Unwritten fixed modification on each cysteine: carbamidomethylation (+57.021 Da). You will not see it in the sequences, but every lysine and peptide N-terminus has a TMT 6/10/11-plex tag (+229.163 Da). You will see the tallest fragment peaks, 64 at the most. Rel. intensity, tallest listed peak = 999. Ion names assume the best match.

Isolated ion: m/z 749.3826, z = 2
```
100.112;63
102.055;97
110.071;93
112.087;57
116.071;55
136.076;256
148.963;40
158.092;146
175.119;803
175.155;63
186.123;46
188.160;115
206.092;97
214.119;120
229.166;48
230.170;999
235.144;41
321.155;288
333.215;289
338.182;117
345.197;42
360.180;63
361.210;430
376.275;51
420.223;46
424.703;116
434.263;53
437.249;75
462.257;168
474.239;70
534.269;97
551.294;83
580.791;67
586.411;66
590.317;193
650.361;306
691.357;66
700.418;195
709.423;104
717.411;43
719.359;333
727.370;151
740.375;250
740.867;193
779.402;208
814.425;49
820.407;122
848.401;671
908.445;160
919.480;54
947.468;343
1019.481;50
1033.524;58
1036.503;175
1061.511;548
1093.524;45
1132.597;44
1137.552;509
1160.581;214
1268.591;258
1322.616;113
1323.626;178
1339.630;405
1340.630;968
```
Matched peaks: [(175.119, "y1"), (338.182, "y2"), (437.249, "y3"), (551.294, "y4"), (650.361, "y5"), (779.402, "y6"), (908.445, "y7"), (1036.503, "y8"), (1137.552, "y9"), (361.210, "b1"), (462.257, "b2"), (590.317, "b3"), (719.359, "b4"), (848.401, "b5"), (947.468, "b6"), (1061.511, "b7"), (1160.581, "b8"), (158.092, "y1-17"), (321.155, "y2-17"), (420.223, "y3-17"), (534.269, "y4-17"), (1019.481, "y8-17"), (333.215, "a1"), (434.263, "a2"), (820.407, "a5"), (919.480, "a6"), (740.375, "parent-18^2+"), (740.867, "parent-17^2+"), (186.123, "int(VN-28)"), (214.119, "int(VN)"), (102.055, "E immonium"), (112.087, "R-17 immonium"), (136.076, "Y immonium"), (230.170, "whole tag")]
Best hit: MTQEEVNVYR (prob. 0.99)
Modified residues: only the fixed ones
Backbone bonds with an ion: 9 of 9
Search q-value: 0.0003
Source protein: Probable ATP-dependent RNA helicase DDX46 (DDX46, E1BSC0)
Location: 349-358
Taxon: Gallus gallus

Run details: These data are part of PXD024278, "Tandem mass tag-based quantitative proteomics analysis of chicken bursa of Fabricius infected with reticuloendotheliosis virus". Source organism: Gallus gallus. Conditions of this sample: strain: specific-pathogen-free chicken; material: bursa of Fabricius; fraction: 5. Proteolysis was carried out with trypsin. These are HCD spectra acquired on Q Exactive Plus.